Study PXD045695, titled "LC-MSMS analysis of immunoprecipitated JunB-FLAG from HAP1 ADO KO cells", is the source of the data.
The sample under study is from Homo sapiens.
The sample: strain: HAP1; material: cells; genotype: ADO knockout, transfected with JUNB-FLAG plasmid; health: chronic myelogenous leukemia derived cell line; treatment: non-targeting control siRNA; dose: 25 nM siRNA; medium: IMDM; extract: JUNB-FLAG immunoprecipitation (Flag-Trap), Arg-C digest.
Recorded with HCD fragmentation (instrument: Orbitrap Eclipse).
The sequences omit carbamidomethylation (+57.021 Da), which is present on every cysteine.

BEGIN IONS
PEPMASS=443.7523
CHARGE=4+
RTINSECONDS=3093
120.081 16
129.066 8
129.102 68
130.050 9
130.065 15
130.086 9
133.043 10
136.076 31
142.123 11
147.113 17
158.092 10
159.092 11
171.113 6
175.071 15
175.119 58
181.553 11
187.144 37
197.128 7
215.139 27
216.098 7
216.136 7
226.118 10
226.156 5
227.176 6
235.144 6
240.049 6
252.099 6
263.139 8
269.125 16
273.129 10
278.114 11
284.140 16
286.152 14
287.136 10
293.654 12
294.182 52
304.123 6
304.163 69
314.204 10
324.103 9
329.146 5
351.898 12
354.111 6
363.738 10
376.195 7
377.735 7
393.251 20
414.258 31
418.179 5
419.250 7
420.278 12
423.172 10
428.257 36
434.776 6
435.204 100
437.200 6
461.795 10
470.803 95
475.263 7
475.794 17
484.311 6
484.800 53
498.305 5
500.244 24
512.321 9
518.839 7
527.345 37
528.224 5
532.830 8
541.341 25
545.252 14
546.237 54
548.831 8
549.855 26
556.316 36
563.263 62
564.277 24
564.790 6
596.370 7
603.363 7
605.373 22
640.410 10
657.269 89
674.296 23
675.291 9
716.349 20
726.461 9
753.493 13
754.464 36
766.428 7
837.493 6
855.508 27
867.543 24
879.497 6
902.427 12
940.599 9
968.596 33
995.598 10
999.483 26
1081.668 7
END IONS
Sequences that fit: {"LTNKIRELLQQMER": "99%"}
Modifications: none
Elemental formula: C75H134N24O23S
Precursor error: +1.5 ppm
Explained intensity: 42%
Cleavages seen: 9 of 13
Organism: Homo sapiens
Precursor neutral mass: 1770.980 Da
Order taken from the database: L1-T2, N3-R6
Fragment ions:
175.119 → y1
304.163 → y2
435.204 → y3
563.263 → y4
215.139 → b2
726.461 → b6
363.738 → b6^2
855.508 → b7
428.257 → b7^2
968.596 → b8
484.800 → b8^2
1081.668 → b9
541.341 → b9^2
605.373 → b10^2
158.092 → y1-NH3
286.152 → y2-H2O
287.136 → y2-NH3
418.179 → y3-NH3
545.252 → y4-H2O
546.237 → y4-NH3
273.129 → y4-H2O^2
674.296 → y5-NH3
197.128 → b2-H2O
837.493 → b7-H2O
419.250 → b7-H2O^2
475.794 → b8-H2O^2
532.830 → b9-NH3^2
596.370 → b10-H2O^2
187.144 → a2
940.599 → a8
216.098 → int TN
227.176 → int LL
512.321 → int IREL